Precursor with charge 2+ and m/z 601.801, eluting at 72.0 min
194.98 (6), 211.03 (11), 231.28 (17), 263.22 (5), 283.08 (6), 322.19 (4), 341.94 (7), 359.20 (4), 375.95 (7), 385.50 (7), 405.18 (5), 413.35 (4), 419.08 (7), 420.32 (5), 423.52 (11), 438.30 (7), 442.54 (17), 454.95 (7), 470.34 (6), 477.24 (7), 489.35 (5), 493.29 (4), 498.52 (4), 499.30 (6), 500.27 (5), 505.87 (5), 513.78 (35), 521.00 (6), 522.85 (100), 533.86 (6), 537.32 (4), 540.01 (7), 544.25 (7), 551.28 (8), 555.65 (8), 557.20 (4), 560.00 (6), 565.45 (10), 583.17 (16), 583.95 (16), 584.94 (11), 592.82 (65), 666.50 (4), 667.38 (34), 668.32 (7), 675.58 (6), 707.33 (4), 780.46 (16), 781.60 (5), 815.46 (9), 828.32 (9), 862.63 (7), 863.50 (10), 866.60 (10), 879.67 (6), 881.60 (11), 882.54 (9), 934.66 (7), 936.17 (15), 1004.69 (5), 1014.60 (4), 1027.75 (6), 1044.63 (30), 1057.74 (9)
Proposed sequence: SAYTLDEYLK
Est. probability: 0.99
Mods: none | Chemical formula: C55H83N11O19 | Calculated monoisotopic mass: 1201.5867 Da | Bonds covered: 3 of 9 | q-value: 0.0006 | Protein: Carbamoyl phosphate synthase pyrimidine-specific small chain (pyrAA, P25993) | Taxon: Bacillus subtilis | Measured neutral mass: 1201.587 Da
Labelled peaks:
y5 667.38
y7 881.60
y8 1044.63
y8(2+) 522.85
b3 322.19
y7-H2O 863.50
y8-H2O(2+) 513.78
y3 or b4 423.52
b7 or y6 780.46
p-H2O(2+) 592.82
y5 iso1 668.32

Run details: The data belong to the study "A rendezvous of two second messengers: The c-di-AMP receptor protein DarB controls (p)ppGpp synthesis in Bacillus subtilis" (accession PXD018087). The analysed material came from Bacillus subtilis subsp. subtilis str. 168. Sample details: strain: 168; material: affinity pull-down eluate; extract: SDS-PAGE gel band, in-gel trypsin digest. Proteins were proteolysed with trypsin. Which fragmentation method? CID. Low-resolution MS/MS; allow 0.5 m/z on fragment masses.